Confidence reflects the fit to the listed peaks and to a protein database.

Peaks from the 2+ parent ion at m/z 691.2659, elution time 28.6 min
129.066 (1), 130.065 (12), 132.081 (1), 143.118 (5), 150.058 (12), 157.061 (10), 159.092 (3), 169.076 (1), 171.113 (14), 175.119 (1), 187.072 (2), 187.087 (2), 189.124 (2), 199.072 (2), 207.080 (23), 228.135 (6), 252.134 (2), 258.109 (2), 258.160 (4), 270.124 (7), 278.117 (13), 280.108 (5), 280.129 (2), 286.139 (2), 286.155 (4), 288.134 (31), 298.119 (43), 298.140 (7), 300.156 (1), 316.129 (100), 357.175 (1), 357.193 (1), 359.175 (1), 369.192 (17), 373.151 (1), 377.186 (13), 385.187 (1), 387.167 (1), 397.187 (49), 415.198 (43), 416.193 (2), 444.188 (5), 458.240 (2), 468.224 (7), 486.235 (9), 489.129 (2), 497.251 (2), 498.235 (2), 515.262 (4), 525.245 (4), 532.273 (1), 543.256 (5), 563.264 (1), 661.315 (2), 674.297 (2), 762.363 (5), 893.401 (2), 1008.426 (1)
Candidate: C[+39.9949]TEDMTEDELR, 40%; or none of these, 60%
Neutral mass: 1380.517 Da
Assignments: y(1) at 175.119; b(4) at 489.129; y(4) at 532.273; y(5) at 661.315; y(6) at 762.363; y(7) at 893.401; y(8) at 1008.426

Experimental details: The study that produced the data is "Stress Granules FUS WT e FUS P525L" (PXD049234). Sampled organism(s): Homo sapiens. Sample details: material: stress granule immunoprecipitate; genotype: FUS P525L; treatment: anti-GFP pull-down (GFP-G3BP1); stress: sodium arsenite 0.5 mM. Proteins were proteolysed with trypsin. The mass spectrometer used was Orbitrap Exploris 480, with HCD as the fragmentation method.